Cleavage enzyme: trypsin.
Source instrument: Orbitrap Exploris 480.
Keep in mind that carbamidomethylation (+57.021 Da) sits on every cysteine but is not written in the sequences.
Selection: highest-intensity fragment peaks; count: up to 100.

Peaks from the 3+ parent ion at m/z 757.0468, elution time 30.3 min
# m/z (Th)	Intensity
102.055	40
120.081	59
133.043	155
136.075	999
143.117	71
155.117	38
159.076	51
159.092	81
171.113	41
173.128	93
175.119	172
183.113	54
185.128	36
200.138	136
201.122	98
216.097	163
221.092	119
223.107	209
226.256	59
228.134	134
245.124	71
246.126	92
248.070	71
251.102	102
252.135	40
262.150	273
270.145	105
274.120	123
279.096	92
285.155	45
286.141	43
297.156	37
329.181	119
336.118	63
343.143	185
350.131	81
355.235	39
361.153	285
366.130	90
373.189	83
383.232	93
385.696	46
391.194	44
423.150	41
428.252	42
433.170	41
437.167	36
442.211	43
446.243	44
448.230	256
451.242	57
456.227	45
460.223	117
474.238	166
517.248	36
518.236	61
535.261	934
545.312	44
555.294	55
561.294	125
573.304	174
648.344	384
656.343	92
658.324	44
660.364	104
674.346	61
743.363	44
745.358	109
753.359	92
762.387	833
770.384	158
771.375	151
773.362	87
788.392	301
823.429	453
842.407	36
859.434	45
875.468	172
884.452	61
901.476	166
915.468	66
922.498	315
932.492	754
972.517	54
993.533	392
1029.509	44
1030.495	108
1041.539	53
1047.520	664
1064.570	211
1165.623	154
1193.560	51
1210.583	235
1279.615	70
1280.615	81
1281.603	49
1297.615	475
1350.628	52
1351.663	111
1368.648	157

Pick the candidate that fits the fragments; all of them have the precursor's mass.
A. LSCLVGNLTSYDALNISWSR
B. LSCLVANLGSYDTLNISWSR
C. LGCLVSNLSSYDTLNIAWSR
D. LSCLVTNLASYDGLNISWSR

D, sequence LSCLVTNLASYDGLNISWSR.

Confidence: very high
Peaks accounted for:
133.043 → Imm-C(cam)
136.075 → Imm-Y
143.117 → internal GL-CO
159.076 → internal AS
159.092 → Imm-W
171.113 → internal GL
173.128 → a2
175.119 → y1
183.113 → b2-H2O
185.128 → internal LA
200.138 → internal NL-CO
201.122 → b2
216.097 → internal TN
223.107 → internal SY-CO
228.134 → internal NL
245.124 → y2-NH3
246.126 → internal CL-CO
248.070 → internal SC
251.102 → internal SY
262.150 → y2
274.120 → internal CL
279.096 → internal YD
285.155 → internal GLN
286.141 → internal DGL
329.181 → internal TNL
336.118 → internal YDG
343.143 → b3-H2O
361.153 → b3
366.130 → internal SYD
373.189 → internal CLV
423.150 → internal SYDG
428.252 → internal LVTN
437.167 → internal ASYD
446.243 → a4
448.230 → y3
456.227 → b4-H2O
460.223 → internal SCLV
474.238 → b4
517.248 → y4-H2O
518.236 → y4-NH3
535.261 → y4
545.312 → a5
555.294 → b5-H2O
573.304 → b5
648.344 → y5
656.343 → b6-H2O
674.346 → b6
745.358 → y6-NH3
762.387 → y6
770.384 → b7-H2O
771.375 → b7-NH3
788.392 → b7
875.468 → y7
884.452 → b8-NH3
901.476 → b8
915.468 → y8-NH3
932.492 → y8
972.517 → b9
1029.509 → y9-H2O
1030.495 → y9-NH3
1041.539 → b10-H2O
1047.520 → y9
1193.560 → y10-NH3
1210.583 → y10
1297.615 → y11
1350.628 → y12-H2O
1368.648 → y12
Further peaks fit a co-eluting peptide: YGETAAVYVAVESR, charge 2, m/z 757.87; its peaks: b2 221.092, b3 350.131, y3 391.194, y5 561.294, y6 660.364, y7 823.429, y8 922.498, y9 993.533, y10 1064.570, y11 1165.623